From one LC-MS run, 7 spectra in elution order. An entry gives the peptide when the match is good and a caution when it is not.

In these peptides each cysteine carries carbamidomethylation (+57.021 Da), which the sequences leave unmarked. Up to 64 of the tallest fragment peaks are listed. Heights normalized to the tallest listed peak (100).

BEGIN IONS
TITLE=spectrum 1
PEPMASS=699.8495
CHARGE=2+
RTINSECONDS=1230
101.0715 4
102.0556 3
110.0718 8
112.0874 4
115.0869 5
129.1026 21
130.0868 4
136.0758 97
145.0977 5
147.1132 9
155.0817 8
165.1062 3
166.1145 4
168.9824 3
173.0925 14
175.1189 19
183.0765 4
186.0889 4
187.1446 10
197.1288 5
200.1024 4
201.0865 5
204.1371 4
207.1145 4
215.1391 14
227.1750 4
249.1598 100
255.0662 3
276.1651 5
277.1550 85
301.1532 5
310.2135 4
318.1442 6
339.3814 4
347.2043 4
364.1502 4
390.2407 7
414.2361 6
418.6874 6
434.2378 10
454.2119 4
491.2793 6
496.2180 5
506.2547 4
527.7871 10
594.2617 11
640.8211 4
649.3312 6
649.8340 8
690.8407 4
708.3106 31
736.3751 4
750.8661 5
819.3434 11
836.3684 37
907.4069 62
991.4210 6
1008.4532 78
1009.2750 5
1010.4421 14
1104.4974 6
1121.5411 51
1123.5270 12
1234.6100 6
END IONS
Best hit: YLLTAQNCSATR as its M+1 isotope, very strong
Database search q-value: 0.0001
Ions assigned:
ion	m/z
Q immonium	101.07
R-NH3 immonium	112.09
Y immonium	136.08
TA-CO internal	145.10
TA-H2O internal	155.08
TA internal	173.09
y1	175.12
LT-CO internal	187.14
LT-H2O internal	197.13
AQ internal	200.10
LT internal	215.14
LL internal	227.18
a2	249.16
y2	276.17
b2	277.16
TAQ internal	301.15
y3	347.20
b3	390.24
LTAQ internal	414.24
y7^2	418.69
y4	434.24
y8^2	454.21
b4	491.28
y9-NH3^2	496.22
y5	594.26
precursor-NH3^2	690.84
y6	708.31
y7-NH3	819.34
y7	836.37
y8	907.41
y9-NH3	991.42
y9	1008.45
y10	1121.54
y11	1234.61

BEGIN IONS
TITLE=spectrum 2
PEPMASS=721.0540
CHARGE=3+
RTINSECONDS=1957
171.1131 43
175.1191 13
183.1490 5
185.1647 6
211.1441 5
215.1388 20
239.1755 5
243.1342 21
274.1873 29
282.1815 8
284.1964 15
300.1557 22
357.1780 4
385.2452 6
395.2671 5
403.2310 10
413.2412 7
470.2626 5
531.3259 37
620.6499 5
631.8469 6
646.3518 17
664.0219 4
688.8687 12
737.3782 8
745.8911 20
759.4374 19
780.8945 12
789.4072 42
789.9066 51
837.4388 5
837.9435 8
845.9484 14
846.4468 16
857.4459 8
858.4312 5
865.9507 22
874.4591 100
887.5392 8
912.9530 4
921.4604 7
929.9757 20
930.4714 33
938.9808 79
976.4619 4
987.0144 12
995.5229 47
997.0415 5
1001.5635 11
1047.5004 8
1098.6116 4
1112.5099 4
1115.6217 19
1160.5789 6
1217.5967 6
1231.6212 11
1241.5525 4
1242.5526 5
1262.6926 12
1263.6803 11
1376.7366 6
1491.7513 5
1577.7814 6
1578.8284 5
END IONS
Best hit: AVIEGLSNNFNNKLDKEVR as its M+1 isotope, very strong
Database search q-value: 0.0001
Ions assigned:
ion	m/z
b2	171.11
y1	175.12
IE-CO internal	215.14
IE internal	243.13
y2	274.19
b3	284.20
IEG internal	300.16
a4	385.25
y3	403.23
b4	413.24
b5	470.26
y4	531.33
y10^2	631.85
y5	646.35
y17^3	664.02
y11^2	688.87
y12-NH3^2	737.38
y12^2	745.89
y6	759.44
y13-NH3^2	780.89
y13^2	789.41
y13^2 isotope	789.91
y14-NH3^2	837.44
y14-NH3^2 isotope	837.94
y14^2	845.95
y14^2 isotope	846.45
y15-NH3^2	865.95
y15^2	874.46
y7	887.54
y16-H2O^2	929.98
y16-NH3^2	930.47
y16^2	938.98
y17-NH3^2	987.01
y17^2	995.52
y9	1115.62
y10	1262.69
y11	1376.74

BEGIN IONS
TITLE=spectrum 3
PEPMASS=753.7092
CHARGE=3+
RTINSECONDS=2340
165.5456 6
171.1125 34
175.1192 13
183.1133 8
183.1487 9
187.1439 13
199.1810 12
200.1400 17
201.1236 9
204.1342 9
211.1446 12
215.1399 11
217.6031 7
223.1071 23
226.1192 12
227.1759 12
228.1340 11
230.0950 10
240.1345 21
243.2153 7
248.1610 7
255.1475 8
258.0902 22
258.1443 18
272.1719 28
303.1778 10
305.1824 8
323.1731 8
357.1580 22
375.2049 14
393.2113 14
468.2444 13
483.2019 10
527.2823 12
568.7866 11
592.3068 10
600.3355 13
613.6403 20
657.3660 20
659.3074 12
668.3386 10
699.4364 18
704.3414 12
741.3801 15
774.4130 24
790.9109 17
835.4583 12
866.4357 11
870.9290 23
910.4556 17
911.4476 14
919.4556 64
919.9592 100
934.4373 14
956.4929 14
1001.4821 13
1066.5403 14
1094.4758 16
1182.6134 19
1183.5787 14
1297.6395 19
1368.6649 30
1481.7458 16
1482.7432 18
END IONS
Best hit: LGSYPCVLADGSKAEELYGTK as its M+1 isotope, very strong
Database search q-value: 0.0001
Ions assigned:
ion	m/z
b2	171.11
b3-H2O	240.13
y2	248.16
b3	258.14
y3	305.18
PCV internal	357.16
y4	468.24
y14^2	741.38
y15^2	790.91
y16^2	870.93
y8	910.46
y17^2	919.46
y17^2 isotope	919.96
y11	1182.61
y12	1297.64
y13	1368.66
y14	1481.75
y14 isotope	1482.74

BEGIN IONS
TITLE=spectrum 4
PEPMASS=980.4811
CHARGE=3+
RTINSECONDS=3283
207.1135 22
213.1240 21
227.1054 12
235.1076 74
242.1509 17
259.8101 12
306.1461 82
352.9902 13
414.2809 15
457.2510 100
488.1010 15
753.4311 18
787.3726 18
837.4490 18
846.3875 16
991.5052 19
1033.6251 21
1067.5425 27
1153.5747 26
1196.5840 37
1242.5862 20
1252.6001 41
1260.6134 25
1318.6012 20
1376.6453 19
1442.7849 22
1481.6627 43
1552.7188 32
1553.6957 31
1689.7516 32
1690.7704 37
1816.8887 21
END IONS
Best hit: YAAIQSGIMLTVHAYTGDQMTLDGPQR as its M+2 isotope, moderate; or YAAIQ(+0.98)SGIMLTVHAYTGDQMTLDGPQR as its M+1 isotope, very weak
Either deamidation, or the instrument picked a heavier isotope.
Ions assigned, taking the likeliest candidate:
ion	m/z
a2	207.11
b2	235.11
IQ internal	242.15
b3	306.15
y4	457.25
b24-H2O^2	1260.61
y12	1318.60
y13	1481.66
y14	1552.72
y15	1689.75

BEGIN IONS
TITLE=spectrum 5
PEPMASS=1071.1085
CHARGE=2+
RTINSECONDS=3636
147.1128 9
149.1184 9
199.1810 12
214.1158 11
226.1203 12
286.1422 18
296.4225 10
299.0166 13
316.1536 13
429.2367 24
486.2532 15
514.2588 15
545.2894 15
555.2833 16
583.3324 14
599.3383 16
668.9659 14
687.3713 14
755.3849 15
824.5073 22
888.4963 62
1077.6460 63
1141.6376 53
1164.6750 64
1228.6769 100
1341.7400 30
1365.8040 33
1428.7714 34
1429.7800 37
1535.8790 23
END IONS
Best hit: LISDLGLSISPGVPIIGM(+15.99)VSR as its M+1 isotope, moderate; or LISDLGLSISPGVP(+15.99)IIGMVSR as its M+1 isotope, very weak
The peaks do not settle the modification site.
Ions assigned, taking the likeliest candidate:
ion	m/z
a2	199.18
b4	429.24
b6	599.34
y8	888.50
y11-CH4SO	1077.65
y11	1141.64
y12-CH4SO	1164.68
y12	1228.68
y13	1341.74
y14	1428.77
y14 isotope	1429.78

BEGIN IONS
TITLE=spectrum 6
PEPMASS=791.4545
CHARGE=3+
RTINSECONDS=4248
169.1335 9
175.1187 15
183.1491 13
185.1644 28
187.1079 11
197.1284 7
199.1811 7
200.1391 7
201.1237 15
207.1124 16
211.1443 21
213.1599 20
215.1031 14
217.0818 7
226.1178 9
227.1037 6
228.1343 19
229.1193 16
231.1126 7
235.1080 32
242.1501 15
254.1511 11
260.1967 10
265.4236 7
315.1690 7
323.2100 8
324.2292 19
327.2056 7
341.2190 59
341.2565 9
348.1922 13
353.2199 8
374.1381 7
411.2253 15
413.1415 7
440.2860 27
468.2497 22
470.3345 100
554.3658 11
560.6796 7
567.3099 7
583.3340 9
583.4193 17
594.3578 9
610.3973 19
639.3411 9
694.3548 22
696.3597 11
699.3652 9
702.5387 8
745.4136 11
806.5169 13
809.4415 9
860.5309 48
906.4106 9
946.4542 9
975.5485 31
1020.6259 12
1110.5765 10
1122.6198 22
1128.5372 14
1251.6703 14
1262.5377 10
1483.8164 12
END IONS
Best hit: IVQVLGPVVDVEFDGGYLPLIK as its M+2 isotope, very strong
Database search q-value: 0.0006
Ions assigned:
ion	m/z
PV-CO internal	169.13
LP-CO internal	183.15
a2	185.16
VD-CO internal	187.11
PV internal	197.13
VQ-CO internal	200.14
VE-CO internal	201.12
LP internal	211.14
b2	213.16
VD internal	215.10
VQ internal	228.13
VE internal	229.12
GPV internal	254.15
y2	260.20
b3-H2O	323.21
LPL internal	324.23
VQV internal	327.21
b3	341.22
GPVV internal	353.22
PVVD internal	411.23
b4	440.29
y4	470.33
y5	583.42
b6	610.40
b8	806.52
y8	860.53
y9	975.55
b10	1020.63
y10	1122.62
y11	1251.67

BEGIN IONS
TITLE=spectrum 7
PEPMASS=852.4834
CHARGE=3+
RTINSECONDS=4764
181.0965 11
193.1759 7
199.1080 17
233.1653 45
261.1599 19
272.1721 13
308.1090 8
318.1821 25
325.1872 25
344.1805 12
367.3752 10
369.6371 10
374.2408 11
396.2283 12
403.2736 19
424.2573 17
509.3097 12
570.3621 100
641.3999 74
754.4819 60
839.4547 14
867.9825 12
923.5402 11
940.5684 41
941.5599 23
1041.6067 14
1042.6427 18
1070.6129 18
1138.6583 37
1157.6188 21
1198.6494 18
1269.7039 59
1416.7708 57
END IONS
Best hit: FIGILIEHFAGAFPTWLAPVQVK as its M+1 isotope, very strong
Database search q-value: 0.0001
Ions assigned:
ion	m/z
PT-H2O internal	181.10
PT internal	199.11
a2	233.17
b2	261.16
b3	318.18
PVQ internal	325.19
y3	374.24
APVQ internal	396.23
PVQV internal	424.26
y5	570.36
y6	641.40
y7	754.48
b8	923.54
y8	940.57
y9	1041.61
b9	1070.61
y10	1138.66
b11	1198.65
b12	1269.70
b13	1416.77

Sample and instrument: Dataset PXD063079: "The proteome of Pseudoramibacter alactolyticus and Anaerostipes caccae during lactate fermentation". Species listed for the study: Anaerostipes caccae and Pseudoramibacter alactolyticus. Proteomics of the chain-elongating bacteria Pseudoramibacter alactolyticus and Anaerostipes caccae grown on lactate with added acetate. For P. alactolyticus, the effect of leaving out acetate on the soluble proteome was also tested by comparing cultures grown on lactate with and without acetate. Conditions of this sample: material: cells; time: mid-exponential phase. Proteolysis: trypsin. Instrument: Q Exactive; fragmentation: HCD.